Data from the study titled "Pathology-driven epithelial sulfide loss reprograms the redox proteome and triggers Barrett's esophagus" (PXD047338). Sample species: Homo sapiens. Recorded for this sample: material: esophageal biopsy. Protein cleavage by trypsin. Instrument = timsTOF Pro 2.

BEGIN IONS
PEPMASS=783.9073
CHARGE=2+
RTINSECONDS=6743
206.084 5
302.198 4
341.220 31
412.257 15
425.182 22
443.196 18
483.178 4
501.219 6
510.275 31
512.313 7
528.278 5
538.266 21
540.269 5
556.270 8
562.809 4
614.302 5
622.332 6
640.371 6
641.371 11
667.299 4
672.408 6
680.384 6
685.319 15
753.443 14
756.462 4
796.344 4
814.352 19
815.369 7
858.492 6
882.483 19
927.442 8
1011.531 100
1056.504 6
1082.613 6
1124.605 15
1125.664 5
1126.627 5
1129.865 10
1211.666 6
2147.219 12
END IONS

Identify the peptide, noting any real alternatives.
[-17.0265]-QPFSIEEIEVAPPK
Probability: 99%
Other contenders: none

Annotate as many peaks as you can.
341.220 = y_3+, 412.257 = y_4+, 640.371 = y_6+, 753.443 = y_7+, 882.483 = y_8+, 1011.531 = y_9+, 1124.605 = y_10+, 562.809 = y_10++, 1211.666 = y_11+, 443.196 = b_4+, 556.270 = b_5+, 685.319 = b_6+, 814.352 = b_7+, 927.442 = b_8+, 1056.504 = b_9+, 425.182 = b_4-H2O+, 538.266 = b_5-H2O+, 667.299 = b_6-H2O+, 796.344 = b_7-H2O+, 528.278 = a_5+, 501.219 = internal EEIE